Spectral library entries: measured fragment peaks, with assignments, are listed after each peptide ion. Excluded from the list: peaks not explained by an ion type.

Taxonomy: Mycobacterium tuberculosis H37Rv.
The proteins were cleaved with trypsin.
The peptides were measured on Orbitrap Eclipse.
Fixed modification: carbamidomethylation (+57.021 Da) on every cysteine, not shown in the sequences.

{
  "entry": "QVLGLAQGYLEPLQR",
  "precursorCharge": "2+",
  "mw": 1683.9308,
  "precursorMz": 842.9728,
  "productMz": [136.0761,171.1129,175.1189,200.1392,210.1223,228.1350,324.1912,339.2055,381.2135,398.2428,494.2970,496.2913,513.3155,565.3403,642.3555,755.4402,918.5042,975.5268,1103.5793,1174.6218,1344.7190,1345.7247,1457.8138],
  "height": [215,268,603,487,147,375,159,158,469,198,157,129,889,136,195,269,278,904,646,999,378,436,331],
  "assignment": ["imm Y","internal LG","y1","a2","b2-H2O","b2","b3-NH3","internal PLQ","b4-NH3","b4","b5-NH3","y4-NH3","y4","b6-NH3","y5","y6","y7","y8","y9","y10","y12","y12+i","y13"]
}
Match confidence: 99%

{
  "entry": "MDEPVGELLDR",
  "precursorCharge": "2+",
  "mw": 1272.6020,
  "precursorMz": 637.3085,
  "productMz": [175.1190,219.0795,247.0752,376.1178,449.7551,516.3171,702.3794,801.4472,898.5000,1142.5713],
  "height": [237,146,431,127,400,243,745,272,999,252],
  "assignment": ["y1","a2","b2","b3","y8^2","y4","y6","y7","y8","y10"]
}
Match confidence: 99%